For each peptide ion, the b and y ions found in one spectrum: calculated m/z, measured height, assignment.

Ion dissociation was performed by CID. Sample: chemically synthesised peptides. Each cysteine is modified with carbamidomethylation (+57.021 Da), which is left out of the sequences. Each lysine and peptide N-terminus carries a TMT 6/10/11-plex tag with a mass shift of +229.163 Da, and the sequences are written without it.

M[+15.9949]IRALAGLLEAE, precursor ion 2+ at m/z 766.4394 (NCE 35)
348.140, 1% y3; 377.206, 2% b1; 461.224, 2% y4; 479.789, 1% b7^2; 490.290, 3% b2;
536.331, 7% b8^2; 578.340, 1% y11^2; 592.873, 19% b9^2; 631.330, 2% y6; 646.391, 3% b3;
657.394, 100% b10^2; 692.913, 62% b11^2; 702.367, 6% y7; 717.428, 2% b4; 830.512, 4% b5;
901.549, 5% b6; 958.571, 2% b7; 1042.589, 2% y10; 1071.655, 10% b8; 1155.673, 3% y11;
1184.739, 6% b9; 1313.781, 4% b10

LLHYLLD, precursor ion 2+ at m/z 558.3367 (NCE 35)
247.129, 3% y2; 360.213, 1% y3; 378.734, 40% b4^2; 435.276, 100% b5^2; 456.338, 5% b2;
491.818, 32% b6^2; 523.276, 3% y4; 593.397, 16% b3; 756.461, 8% b4; 869.545, 6% b5

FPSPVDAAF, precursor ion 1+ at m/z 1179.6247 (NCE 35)
377.239, 8% b1; 561.323, 8% b3; 619.309, 5% y6; 757.445, 10% b5; 803.393, 19% y8;
872.472, 100% b6; 943.509, 22% b7; 1014.546, 32% b8

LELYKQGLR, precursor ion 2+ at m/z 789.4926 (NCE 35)
343.254, 37% b1; 345.224, 13% y3; 472.297, 87% b2; 473.283, 32% y4; 497.306, 8% y6^2;
553.355, 5% b5^2; 553.848, 87% y7^2; 585.381, 34% b3; 617.384, 29% b6^2; 618.369, 16% y8^2;
645.895, 29% b7^2; 702.437, 100% b8^2; 748.444, 24% b4; 830.541, 29% y5; 993.604, 47% y6;
1105.702, 29% b5; 1106.688, 95% y7; 1233.761, 24% b6; 1235.731, 79% y8; 1290.782, 8% b7;
1403.866, 89% b8

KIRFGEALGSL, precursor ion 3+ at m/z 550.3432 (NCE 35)
219.134, 6% y2; 276.155, 2% y3; 428.810, 2% b3^2; 530.855, 1% b5^2; 531.801, 2% y10^2;
587.428, 2% b1; 595.377, 18% b6^2; 630.895, 25% b7^2; 687.437, 44% b8^2; 715.948, 100% b9^2;
759.464, 74% b10^2

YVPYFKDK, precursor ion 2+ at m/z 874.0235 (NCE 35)
376.276, 26% y1; 393.234, 35% b1; 491.303, 5% y2; 492.302, 43% b2; 498.318, 1% y4^2;
628.376, 23% y6^2; 628.876, 10% b6^2; 677.910, 17% y7^2; 686.389, 26% b7^2; 752.418, 3% b4;
848.561, 6% y3; 899.486, 3% b5; 995.629, 6% y4; 1158.692, 3% y5; 1255.745, 100% y6;
1256.744, 45% b6; 1354.813, 15% y7; 1371.771, 40% b7

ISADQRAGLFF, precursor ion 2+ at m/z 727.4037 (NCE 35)
313.155, 2% y2; 343.254, 6% b1; 430.286, 3% b2; 450.759, 3% b6^2; 486.277, 1% b7^2;
501.323, 3% b3; 514.788, 1% b8^2; 571.330, 6% b9^2; 616.350, 100% b4; 644.864, 10% b10^2;
710.398, 2% y6; 744.409, 1% b5; 838.457, 72% y7; 953.484, 2% y8; 1024.521, 2% y9;
1111.553, 12% y10; 1141.653, 1% b9